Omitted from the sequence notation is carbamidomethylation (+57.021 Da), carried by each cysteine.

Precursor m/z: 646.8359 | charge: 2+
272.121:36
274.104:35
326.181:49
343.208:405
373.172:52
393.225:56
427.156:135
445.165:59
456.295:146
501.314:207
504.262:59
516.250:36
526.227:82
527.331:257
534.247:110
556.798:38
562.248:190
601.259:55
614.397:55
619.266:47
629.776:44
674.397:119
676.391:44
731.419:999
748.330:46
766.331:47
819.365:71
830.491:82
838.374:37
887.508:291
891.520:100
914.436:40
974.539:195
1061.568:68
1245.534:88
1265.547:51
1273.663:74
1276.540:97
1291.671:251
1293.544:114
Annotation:
343.208 → y(3) +PAR
456.295 → y(4) +I
527.331 → y(5) +A
674.397 → y(6) +F
731.419 → y(7) +G
830.491 → y(8) +V
887.508 → y(9) +G
974.539 → y(10) +S
1061.568 → y(11) +S
562.248 → b(7)
619.266 → b(8) +G
766.331 → b(9) +F
326.181 → y(3)-NH3
445.165 → b(6)-H2O
601.259 → b(8)-H2O
748.330 → b(9)-H2O
819.365 → b(10)-H2O
534.247 → a(7)
ID: SGSSSGVGFAIPAR (0.99)
Mods: none | Molecular formula: C55H89N17O19 | Mass error: +4.0 ppm | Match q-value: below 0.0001 | Protein match: DegP/HtrA-family serine protease (CCNA_01341, A0A0H3C696) | Position in protein: 243-256 | Species: Caulobacter vibrioides

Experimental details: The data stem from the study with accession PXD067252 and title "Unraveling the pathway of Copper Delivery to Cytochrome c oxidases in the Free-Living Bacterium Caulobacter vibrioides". This one is from Caulobacter vibrioides NA1000. Recorded for this sample: strain: NA1000; material: whole cells. For digestion, trypsin was used. Which instrument? timsTOF Pro.